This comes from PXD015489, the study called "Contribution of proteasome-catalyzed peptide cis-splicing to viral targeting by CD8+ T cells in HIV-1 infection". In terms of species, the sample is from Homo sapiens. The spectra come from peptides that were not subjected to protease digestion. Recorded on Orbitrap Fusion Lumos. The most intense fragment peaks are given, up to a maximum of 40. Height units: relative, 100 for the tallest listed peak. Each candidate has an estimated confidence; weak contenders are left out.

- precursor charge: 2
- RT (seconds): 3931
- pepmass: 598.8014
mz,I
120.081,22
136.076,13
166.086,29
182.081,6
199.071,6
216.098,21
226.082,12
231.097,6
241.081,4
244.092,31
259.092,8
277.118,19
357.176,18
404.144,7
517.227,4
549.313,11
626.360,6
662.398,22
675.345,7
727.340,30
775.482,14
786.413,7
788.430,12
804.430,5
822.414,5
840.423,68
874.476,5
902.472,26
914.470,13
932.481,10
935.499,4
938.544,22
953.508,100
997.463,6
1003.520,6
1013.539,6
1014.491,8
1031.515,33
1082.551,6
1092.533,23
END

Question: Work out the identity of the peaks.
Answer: {"120.081": "immonium F", "166.086": "y1+", "216.098": "a2+", "226.082": "b2-H2O+", "244.092": "b2+", "277.118": "y2-H2O+", "357.176": "b3+", "626.360": "b5+", "727.340": "y5+", "822.414": "y6-H2O+", "840.423": "y6+", "874.476": "a7+", "902.472": "b7+", "935.499": "y7-H2O+", "953.508": "y7+", "1003.520": "a8+", "1014.491": "b8-NH3+", "1031.515": "b8+", "1082.551": "y8+"}

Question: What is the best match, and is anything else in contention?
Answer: NELIRFEEF - very high
Likely co-fragmented peptide: EEYLLRQVF/2 at m/z 598.82, with b2+ 259.092, y4+ 549.313, y5+ 662.398, y6+ 775.482, b6+ 804.430, b7+ 932.481, y7+ 938.544